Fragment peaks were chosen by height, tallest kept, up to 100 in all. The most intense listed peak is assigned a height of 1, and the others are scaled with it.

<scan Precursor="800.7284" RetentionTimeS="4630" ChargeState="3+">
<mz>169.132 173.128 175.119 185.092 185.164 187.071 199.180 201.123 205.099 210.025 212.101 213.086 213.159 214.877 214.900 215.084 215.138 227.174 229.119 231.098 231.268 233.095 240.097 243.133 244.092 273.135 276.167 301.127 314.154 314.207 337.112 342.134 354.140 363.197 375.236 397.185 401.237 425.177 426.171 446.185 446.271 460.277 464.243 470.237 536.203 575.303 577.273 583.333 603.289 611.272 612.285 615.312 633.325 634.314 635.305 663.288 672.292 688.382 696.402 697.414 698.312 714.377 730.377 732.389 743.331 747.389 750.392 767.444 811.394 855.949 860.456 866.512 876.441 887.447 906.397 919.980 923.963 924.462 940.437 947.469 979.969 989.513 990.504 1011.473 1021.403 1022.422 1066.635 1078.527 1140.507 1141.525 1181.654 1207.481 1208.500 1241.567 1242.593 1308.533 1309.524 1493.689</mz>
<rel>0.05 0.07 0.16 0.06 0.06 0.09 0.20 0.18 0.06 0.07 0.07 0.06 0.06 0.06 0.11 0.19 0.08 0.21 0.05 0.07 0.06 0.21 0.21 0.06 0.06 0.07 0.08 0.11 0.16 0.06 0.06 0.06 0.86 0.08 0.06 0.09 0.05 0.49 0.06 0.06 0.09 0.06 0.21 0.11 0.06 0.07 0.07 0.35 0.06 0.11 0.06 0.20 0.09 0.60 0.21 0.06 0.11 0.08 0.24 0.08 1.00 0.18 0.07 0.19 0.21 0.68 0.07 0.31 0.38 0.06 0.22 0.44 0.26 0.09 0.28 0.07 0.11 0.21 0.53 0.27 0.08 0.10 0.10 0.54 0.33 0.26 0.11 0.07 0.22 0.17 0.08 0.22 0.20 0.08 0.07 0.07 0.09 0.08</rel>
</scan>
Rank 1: MTVSTLVLGEGATEAEISM(+15.99)TSTR, almost certain
Calculated monoisotopic mass: 2399.1560 Da
Precursor mass error: +3.1 ppm
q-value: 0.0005
Protein: Protein AMBP (AMBP, P02760)
Residues: 63-85
Organism: Homo sapiens
Measured neutral mass: 2399.163 Da
Stretches of unproven order: M1-T2, V3-L6, L8-A12
Marked peaks: 175.119 (y1); 276.167 (y2); 363.197 (y3); 464.243 (y4); 611.272 (y5); 698.312 (y6); 811.394 (y7); 940.437 (y8); 1011.473 (y9); 1140.507 (y10); 1241.567 (y11); 233.095 (b2); 633.325 (b6); 732.389 (b7); 634.314 (y6-CH4SO); 876.441 (y8-CH4SO); 947.469 (y9-CH4SO); 612.285 (y11-H2O++); 215.084 (b2-H2O); 314.154 (b3-H2O); 615.312 (b6-H2O); 714.377 (b7-H2O); 205.099 (a2); 244.092 (int. GEG); 314.207 (int. TLV); 401.237 (int. VSTL)
Looks chimeric with: HYYIGIIETTWDYASDHGEK (3+, m/z 800.03): 301.127 (b2); 470.237 (y4); 577.273 (b4); 672.292 (y6); 743.331 (y7); 906.397 (y8)

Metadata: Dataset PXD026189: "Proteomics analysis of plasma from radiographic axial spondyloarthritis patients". Sample organism: Homo sapiens. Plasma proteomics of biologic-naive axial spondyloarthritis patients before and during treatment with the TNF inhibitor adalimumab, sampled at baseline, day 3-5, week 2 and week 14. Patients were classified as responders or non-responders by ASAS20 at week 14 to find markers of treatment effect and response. Recorded for this sample: material: depleted plasma; treatment: adalimumab; clinical group: axial spondyloarthritis, responder. Digested with trypsin. Spectrometer: Q Exactive HF.